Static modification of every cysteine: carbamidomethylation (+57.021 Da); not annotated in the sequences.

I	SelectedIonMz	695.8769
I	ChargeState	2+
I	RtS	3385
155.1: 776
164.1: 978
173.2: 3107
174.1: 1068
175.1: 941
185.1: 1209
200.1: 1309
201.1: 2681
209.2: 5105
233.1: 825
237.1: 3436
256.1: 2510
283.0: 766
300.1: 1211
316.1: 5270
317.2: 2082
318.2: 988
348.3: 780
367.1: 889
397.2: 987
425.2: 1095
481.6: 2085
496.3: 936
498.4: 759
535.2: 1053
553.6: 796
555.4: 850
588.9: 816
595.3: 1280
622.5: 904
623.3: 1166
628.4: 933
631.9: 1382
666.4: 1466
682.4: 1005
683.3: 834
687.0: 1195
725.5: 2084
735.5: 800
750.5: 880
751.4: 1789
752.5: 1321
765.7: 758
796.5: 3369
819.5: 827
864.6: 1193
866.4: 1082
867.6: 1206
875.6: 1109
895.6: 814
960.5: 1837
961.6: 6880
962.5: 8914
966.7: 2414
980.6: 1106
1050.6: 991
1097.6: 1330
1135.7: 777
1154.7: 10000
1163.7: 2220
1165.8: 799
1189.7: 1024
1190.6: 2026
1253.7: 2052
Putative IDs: {"HVGMAVAGLLADAR(+10)": "99%"}
Formula: C53[13C]6H101N15[15N]4O17S | Mass error: -2.4 ppm | Species: Homo sapiens | Neutral mass: 1389.739 Da
Ion assignments:
y1: 185.1
a2: 209.2
b2: 237.1
y2: 256.1
a4: 397.2
b4: 425.2
b5: 496.3
y5: 555.4
b6: 595.3
b7: 666.4
prec-H2O²⁺: 687.0
y7: 725.5
y8: 796.5
y9: 895.6
y10: 966.7
y11: 1097.6
b12: 1135.7
y12: 1154.7
y13: 1253.7

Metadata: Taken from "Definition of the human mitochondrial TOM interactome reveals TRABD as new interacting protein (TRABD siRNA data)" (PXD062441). The material is from Homo sapiens. The digestion used trypsin. The instrument in this experiment was Orbitrap Ascend; ions were fragmented by HCD. The fragment scans are low resolution (about ±0.5 m/z).